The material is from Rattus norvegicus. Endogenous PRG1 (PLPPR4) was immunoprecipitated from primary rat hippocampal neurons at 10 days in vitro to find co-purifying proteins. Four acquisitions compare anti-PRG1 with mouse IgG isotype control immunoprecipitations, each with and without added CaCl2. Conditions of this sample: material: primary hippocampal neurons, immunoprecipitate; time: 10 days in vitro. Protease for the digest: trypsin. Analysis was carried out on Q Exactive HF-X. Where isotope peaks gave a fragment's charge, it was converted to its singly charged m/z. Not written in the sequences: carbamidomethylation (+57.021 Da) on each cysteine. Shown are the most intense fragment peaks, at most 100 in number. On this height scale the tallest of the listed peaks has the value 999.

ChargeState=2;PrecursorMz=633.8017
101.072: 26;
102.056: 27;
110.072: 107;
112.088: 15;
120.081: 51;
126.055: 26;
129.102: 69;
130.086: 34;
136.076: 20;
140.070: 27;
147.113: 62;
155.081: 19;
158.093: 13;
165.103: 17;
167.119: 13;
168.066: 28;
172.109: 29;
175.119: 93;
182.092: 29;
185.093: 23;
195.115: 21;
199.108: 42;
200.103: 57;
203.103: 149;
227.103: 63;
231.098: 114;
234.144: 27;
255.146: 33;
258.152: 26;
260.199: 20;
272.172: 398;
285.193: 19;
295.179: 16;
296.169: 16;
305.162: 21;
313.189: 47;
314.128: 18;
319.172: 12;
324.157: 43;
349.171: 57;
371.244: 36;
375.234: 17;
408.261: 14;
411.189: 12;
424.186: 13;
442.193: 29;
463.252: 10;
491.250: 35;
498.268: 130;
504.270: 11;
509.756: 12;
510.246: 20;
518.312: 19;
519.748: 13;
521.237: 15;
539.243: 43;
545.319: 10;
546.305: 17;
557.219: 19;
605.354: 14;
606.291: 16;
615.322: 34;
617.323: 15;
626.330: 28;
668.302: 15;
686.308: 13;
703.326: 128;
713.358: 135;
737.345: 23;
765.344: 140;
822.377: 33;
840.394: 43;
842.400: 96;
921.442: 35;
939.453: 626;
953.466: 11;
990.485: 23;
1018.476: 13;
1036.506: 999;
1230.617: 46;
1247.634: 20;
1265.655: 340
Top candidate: TEPPESQPEPR [99%]
Mods: none
Elemental formula: C53H83N15O21
Monoisotopic mass: 1265.5888 Da
Error: +0.0 ppm
Bonds covered: 8 of 10
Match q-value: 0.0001
Measured neutral mass: 1265.589 Da
Annotated peaks: 101.072 [immonium Q] | 102.056 [immonium E] | 112.088 [immonium R-17] | 158.093 [y(1)-17] | 167.119 [PP-28 internal] | 175.119 [y(1)] | 195.115 [PP internal] | 199.108 [EP-28 internal] | 203.103 [a(2)] | 227.103 [EP internal] | 231.098 [b(2)] | 255.146 [y(2)-17] | 272.172 [y(2)] | 324.157 [EPP internal] | 411.189 [PPES internal] | 442.193 [PESQ internal] | 498.268 [y(4)] | 509.756 [y(9)-18^2] | 510.246 [y(9)-17^2] | 539.243 [PPESQ internal] | 626.330 [y(5)] | 713.358 [y(6)] | 842.400 [y(7)] | 921.442 [y(8)-18] | 939.453 [y(8)] | 1036.506 [y(9)]